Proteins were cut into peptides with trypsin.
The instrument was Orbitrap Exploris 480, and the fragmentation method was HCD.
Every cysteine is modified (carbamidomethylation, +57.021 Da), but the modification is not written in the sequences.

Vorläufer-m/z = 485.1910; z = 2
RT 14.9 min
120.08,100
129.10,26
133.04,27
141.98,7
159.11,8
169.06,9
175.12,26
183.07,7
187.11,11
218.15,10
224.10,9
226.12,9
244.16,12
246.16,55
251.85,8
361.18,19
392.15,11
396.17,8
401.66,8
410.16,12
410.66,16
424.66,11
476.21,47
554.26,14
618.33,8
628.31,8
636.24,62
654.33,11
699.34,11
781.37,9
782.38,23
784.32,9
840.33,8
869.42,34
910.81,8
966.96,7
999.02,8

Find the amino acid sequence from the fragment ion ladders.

The precursor, m/z 485.1910 with charge state 2+, has neutral mass 968.367 Da.

Series: y; read from: C-terminus; start: water plus a proton (19.018):
y1 175.12: +156.10 = R
y2 246.16: +71.04 = A
y3 361.18: +115.02 = D
y4 476.21: +115.03 = D
y5 636.24: +160.03 = C(+57.02)
y7 840.33: +204.09 = a gap that may be F + G (this step gives no order)
MH+ - last y ion: 129.04 = E

Combined: E<gap 204.09>CDDAR. These steps give only the mass of each gap.

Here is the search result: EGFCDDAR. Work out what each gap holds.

204.09: GF, 204.090 by calculation
Its calculated mass is 968.366 Da, and the precursor gives 968.367.

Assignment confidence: 0.99
Peak labels:
120.08 → imm(F)
133.04 → imm(C(cam))
169.06 → b2-H2O
175.12 → y1
246.16 → y2
361.18 → y3
392.15 → y6++
476.21 → y4
636.24 → y5
840.33 → y7